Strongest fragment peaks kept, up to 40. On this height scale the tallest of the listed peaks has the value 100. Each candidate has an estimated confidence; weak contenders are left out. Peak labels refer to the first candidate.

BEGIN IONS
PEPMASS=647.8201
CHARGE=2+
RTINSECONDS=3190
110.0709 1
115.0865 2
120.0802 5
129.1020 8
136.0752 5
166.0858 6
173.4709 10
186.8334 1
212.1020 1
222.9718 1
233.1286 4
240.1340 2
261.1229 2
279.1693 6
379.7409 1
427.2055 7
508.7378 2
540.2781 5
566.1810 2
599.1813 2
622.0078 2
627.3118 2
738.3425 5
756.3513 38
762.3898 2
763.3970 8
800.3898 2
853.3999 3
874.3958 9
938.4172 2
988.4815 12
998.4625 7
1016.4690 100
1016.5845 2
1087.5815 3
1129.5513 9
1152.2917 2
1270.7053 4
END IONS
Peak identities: 166.0858 (y1), 279.1693 (y2), 540.2781 (b6), 627.3118 (b7), 756.3513 (b8), 853.3999 (b9), 427.2055 (b9²⁺), 1016.4690 (b10), 508.7378 (b10²⁺), 1129.5513 (b11), 240.1340 (b3-NH3), 738.3425 (b8-H2O), 998.4625 (b10-H2O), 233.1286 (int(PY-CO)), 261.1229 (int(PY)), 120.0802 (immonium F), 136.0752 (immonium Y)
Top candidate: KGAGPESEPYIF, 0.99
PTMs: none; Calculated mass: 1293.6241 Da; Explained intensity: 73%; Bonds covered: 6 of 11; Protein match: Neural cell adhesion molecule L1-like protein (CHL1, O00533); Location: 898-909; Observed mass: 1293.626 Da

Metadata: The specimen is from Homo sapiens. The sample: material: B lymphoblastoid cells (EBV-transformed), HLA-DQ8 immunopurified peptides; extract: anti-HLA-DQ immunoaffinity, acid elution. Prep note: protease digestion skipped. Acquired on Orbitrap Fusion.